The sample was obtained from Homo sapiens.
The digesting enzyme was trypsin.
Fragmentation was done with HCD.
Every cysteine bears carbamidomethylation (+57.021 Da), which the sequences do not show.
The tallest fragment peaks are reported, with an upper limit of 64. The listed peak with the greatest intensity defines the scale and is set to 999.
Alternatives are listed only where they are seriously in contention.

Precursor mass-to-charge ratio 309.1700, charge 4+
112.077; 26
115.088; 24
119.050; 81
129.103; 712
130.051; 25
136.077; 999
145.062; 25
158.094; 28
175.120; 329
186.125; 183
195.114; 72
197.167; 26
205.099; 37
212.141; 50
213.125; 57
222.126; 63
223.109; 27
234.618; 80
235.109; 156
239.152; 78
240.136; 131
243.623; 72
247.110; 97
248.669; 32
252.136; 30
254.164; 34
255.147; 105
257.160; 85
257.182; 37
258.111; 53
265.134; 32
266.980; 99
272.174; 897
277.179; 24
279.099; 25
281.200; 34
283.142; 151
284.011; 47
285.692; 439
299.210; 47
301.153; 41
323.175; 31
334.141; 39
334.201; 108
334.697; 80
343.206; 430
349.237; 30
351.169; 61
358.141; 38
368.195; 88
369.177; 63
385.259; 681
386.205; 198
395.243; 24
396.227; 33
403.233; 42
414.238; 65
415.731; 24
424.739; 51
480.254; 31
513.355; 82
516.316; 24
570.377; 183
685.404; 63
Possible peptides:
* KQEYN[Deamidated]GKIPR [very likely]
Modified residues: deamidation on N5
Chemical formula: C54H88N16O17
Bond coverage: 8 of 9
Source protein: Semaphorin-7A (SEMA7A, O75326)
Taxon: Homo sapiens
Stretches of unproven order: K1-Q2
Annotated peaks:
ion	m/z
Imm-Y	136.077
y1-17	158.094
y1	175.120
internal GK	186.125
b2-18	239.152
b2-17	240.136
y4-17^2+	248.669
y2-18	254.164
y2-17	255.147
b2	257.160
y4^2+	257.182
internal QE	258.111
y2	272.174
y5-17^2+	277.179
internal YN[Deamidated]	279.099
y5^2+	285.692
internal GKI	299.210
internal N[Deamidated]GK	301.153
y6^2+	343.206
b3-18	368.195
b3-17	369.177
y3	385.259
b3	386.205
internal N[Deamidated]GKI	414.238
y7^2+	424.739
y8-18^2+	480.254
y4	513.355
y5	570.377
y6	685.404